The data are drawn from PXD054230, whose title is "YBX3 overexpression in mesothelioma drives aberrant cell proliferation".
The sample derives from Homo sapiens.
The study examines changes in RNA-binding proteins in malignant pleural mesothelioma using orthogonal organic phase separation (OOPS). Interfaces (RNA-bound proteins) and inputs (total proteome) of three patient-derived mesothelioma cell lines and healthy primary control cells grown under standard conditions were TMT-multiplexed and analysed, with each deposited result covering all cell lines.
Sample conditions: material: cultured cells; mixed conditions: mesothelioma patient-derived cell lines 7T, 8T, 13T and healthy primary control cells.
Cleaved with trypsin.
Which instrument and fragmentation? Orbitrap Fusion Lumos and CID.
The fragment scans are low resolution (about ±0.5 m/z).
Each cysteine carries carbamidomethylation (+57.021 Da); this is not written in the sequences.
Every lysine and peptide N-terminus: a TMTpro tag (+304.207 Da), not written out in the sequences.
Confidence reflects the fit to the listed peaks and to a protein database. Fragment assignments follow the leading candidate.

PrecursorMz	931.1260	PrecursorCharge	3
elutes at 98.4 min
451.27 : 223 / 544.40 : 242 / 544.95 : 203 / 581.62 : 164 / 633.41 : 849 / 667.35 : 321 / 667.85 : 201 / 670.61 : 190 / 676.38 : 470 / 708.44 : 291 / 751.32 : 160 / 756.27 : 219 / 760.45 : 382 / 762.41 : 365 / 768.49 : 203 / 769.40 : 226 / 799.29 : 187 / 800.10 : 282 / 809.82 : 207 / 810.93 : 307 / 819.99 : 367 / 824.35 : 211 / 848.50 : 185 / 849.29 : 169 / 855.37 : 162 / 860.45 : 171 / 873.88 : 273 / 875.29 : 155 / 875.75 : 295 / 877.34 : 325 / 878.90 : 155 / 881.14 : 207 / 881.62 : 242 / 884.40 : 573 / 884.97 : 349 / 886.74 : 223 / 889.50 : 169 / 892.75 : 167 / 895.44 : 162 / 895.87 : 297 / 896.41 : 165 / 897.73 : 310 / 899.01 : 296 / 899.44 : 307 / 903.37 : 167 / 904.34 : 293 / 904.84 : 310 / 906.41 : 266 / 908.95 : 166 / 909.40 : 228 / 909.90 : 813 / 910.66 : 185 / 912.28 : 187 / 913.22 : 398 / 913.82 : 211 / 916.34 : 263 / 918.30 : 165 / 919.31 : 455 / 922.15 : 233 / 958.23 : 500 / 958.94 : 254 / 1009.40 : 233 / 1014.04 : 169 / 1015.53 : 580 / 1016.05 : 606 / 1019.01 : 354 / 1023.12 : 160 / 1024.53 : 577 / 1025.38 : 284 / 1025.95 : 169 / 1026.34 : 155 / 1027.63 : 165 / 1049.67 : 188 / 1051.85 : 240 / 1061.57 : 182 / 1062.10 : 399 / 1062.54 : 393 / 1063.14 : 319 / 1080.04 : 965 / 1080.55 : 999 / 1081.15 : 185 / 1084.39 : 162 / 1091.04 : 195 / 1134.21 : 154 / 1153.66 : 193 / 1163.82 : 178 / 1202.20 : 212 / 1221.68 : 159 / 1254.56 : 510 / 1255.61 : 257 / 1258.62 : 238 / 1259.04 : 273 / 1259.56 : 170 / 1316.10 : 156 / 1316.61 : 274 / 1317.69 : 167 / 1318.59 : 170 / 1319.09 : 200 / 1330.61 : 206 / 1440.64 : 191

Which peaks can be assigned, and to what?
633.41 y5, 762.41 y6 +E, 877.34 y7 +D, 1024.53 y8 +F, 1153.66 y9 +E, 1254.56 y10 +T, 1440.64 y11 +W, 1062.10 y17++, 768.49 b4, 544.40 b7++ +FGD, 676.38 b9++ +YT, 769.40 b10++ +W, 819.99 b11++ +T, 884.40 b12++ +E, 958.23 b13++ +F, 1015.53 b14++ +D, 1080.04 b15++ +E, 1202.20 b17++ +PF, 1258.62 b18++ +L, 860.45 y7-NH3, 810.93 b11-H2O++, 1025.38 y8 13C, 1255.61 y10 13C

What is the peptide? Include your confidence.
HNIVFGDYTWTEFDEPFLTR [confident, 99%]

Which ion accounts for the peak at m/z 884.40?
The signal at m/z 884.40 corresponds to b12++, namely the first 12 residues (HNIVFGDYTWTE), charge 2+.

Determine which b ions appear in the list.
b4, b7, b9, b10, b11, b12, b13, b14, b15, b17 and b18.

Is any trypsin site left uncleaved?
Missed cleavages: none.